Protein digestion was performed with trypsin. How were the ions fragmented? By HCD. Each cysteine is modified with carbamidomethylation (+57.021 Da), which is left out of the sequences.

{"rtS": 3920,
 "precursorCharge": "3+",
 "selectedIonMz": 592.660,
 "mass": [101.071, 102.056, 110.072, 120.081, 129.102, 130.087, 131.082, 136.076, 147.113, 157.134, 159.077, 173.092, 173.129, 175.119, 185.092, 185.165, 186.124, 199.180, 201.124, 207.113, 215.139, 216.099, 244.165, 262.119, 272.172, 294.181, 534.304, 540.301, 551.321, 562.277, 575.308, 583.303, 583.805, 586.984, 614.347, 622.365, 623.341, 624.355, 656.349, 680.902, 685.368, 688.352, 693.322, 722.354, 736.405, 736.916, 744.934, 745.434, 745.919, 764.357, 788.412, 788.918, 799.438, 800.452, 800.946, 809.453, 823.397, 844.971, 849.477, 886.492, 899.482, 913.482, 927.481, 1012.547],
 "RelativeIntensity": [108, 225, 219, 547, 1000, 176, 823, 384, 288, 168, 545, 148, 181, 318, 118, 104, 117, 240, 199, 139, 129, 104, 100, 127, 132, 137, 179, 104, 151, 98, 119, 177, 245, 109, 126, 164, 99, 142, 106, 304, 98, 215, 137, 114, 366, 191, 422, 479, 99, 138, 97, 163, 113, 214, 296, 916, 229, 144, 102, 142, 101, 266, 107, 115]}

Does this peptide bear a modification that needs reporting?
No modifications to list.

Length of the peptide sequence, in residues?
Residue count: 15.

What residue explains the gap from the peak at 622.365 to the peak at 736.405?
The distance between the peaks is 114.040, which fits the residue mass of asparagine (N), 114.043.

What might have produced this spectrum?
1. SAEQLRIELNAEKFK [99%]

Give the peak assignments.
y1+ = 147.113, y2+ = 294.181, y4+ = 551.321, y5+ = 622.365, y6+ = 736.405, y7+ = 849.477, y10++ = 624.355, y11++ = 680.902, y12++ = 744.934, y13++ = 809.453, y14++ = 844.971, b2+ = 159.077, b6+ = 685.368, b8+ = 927.481, y1-H2O+ = 129.102, y1-NH3+ = 130.087, y13-H2O++ = 800.452, y13-NH3++ = 800.946, a2+ = 131.082, precursor-NH3+++ = 586.984, Imm-Q = 101.071, Imm-E = 102.056, Imm-F = 120.081, y12++ M+1 = 745.434